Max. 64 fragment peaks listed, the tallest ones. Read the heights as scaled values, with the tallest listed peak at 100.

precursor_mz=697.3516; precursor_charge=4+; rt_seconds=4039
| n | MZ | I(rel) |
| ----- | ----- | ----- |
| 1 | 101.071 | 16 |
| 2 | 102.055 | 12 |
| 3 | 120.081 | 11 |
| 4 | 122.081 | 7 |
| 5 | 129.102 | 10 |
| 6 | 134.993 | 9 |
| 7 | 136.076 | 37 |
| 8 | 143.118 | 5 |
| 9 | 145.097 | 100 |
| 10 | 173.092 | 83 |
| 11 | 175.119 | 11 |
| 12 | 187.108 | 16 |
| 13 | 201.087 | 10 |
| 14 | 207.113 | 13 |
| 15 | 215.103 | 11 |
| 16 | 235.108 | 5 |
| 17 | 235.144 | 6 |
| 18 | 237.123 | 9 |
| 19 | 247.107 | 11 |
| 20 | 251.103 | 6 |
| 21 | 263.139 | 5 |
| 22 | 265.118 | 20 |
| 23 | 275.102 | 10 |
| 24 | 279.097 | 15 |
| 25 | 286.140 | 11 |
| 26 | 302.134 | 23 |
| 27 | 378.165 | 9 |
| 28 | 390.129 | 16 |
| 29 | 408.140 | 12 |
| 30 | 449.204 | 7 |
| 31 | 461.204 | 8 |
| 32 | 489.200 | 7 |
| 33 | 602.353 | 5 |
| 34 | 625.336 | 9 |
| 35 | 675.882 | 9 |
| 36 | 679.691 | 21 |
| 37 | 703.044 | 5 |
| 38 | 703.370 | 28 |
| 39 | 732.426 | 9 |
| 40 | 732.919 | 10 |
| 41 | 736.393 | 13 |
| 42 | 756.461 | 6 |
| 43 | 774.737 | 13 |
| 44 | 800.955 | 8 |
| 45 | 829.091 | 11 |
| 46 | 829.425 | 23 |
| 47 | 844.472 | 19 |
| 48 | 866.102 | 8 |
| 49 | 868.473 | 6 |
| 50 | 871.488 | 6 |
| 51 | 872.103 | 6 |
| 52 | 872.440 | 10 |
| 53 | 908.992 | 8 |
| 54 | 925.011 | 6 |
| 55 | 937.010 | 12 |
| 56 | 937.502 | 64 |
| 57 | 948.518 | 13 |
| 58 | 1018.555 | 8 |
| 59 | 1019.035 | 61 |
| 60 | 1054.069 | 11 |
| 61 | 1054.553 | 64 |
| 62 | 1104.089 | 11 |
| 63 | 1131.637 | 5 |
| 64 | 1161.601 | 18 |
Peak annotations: [(175.119, "y1+ +R"), (948.518, "y8+"), (602.353, "y10++ +RV"), (675.882, "y11++ +F"), (732.426, "y12++ +L"), (800.955, "y13++ +H"), (844.472, "y14++ +S"), (908.992, "y15++ +E"), (937.502, "y16++ +G"), (625.336, "y16+++"), (1019.035, "y17++ +Y"), (679.691, "y17+++"), (1054.553, "y18++ +A"), (703.370, "y18+++"), (1104.089, "y19++ +V"), (736.393, "y19+++"), (1161.601, "y20++ +D"), (774.737, "y20+++"), (829.091, "y21+++ +Y"), (872.103, "y22+++ +E"), (173.092, "b2+ +TA"), (302.134, "b3+ +E"), (145.097, "a2+"), (187.108, "internal DV-CO"), (201.087, "internal AE"), (207.113, "internal AY-CO"), (215.103, "internal DV"), (235.108, "internal AY"), (251.103, "internal SY"), (279.097, "internal YD"), (286.140, "internal DVA"), (378.165, "internal YDV"), (390.129, "internal EYD-H2O"), (408.140, "internal EYD"), (449.204, "internal YDVA"), (102.055, "imm(E)"), (120.081, "imm(F)"), (136.076, "imm(Y)"), (829.425, "y21+++ isotope"), (872.440, "y22+++ isotope")]
Interpretation: TAEYDVAYGESHLFRVPSYQ[+0.9840]ALLR, 99%
Modified residues: deamidation on Q20
Monoisotopic mass: 2785.3711 Da
Error: +2.2 ppm
Protein match: Collagen alpha-1(VI) chain (COL6A1, P12109)
Residues: 991-1014
Organism: Homo sapiens
Measured neutral mass: 2785.377 Da

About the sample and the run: In terms of species, the sample is from Homo sapiens. Cleavage enzyme: trypsin. For these spectra the fragmentation method was HCD.